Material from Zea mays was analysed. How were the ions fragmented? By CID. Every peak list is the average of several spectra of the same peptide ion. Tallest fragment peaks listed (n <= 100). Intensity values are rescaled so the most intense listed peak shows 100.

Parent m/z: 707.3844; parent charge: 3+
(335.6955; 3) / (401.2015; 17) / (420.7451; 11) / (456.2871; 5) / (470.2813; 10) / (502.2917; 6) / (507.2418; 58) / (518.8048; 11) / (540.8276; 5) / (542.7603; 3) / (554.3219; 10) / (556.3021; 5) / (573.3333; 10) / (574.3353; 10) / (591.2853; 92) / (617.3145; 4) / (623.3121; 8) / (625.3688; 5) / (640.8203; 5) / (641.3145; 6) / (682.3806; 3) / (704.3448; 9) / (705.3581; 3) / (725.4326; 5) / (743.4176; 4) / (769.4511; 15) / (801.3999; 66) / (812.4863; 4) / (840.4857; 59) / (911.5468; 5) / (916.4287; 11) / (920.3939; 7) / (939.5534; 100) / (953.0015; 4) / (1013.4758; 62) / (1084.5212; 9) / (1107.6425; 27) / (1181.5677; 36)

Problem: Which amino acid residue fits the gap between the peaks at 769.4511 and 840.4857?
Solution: The interval measures 71.0346 and matches alanine (A), residue mass 71.0371.

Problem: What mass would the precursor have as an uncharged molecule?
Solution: The value is 2119.131 Da, the product of (m/z − 1.00728) and 3.

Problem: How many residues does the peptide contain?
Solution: It has 20 residues.

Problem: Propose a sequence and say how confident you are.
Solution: SKPLFPVAVPAPDPSDEVVR
Estimated probability: 99%

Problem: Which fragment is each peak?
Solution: 335.70 -> b6^2; 401.20 -> y7^2; 420.75 -> b8^2; 470.28 -> b9^2; 502.29 -> y4; 507.24 -> y9^2; 518.80 -> b10^2; 542.76 -> y10^2; 554.32 -> b11^2; 556.30 -> b5-NH3; 573.33 -> b5; 591.29 -> y11^2; 617.31 -> y5; 625.37 -> internal PLFPVA; 640.82 -> y12^2; 641.31 -> y12^2+i; 704.34 -> y6; 705.36 -> y6+i; 769.45 -> b7; 801.40 -> y7; 812.49 -> a8; 840.49 -> b8; 911.55 -> a9; 916.43 -> y8; 939.55 -> b9; 953.00 -> y18^2; 1013.48 -> y9; 1084.52 -> y10; 1107.64 -> b11; 1181.57 -> y11

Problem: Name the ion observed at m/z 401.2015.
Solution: That peak, m/z 401.2015, is y7^2: the last 7 residues (PSDEVVR), charge 2+.

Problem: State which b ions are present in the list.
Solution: b5, b6, b7, b8, b9, b10 and b11.

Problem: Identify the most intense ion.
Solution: The peak at m/z 939.5534 is b9: the first 9 residues (SKPLFPVAV), charge 1+.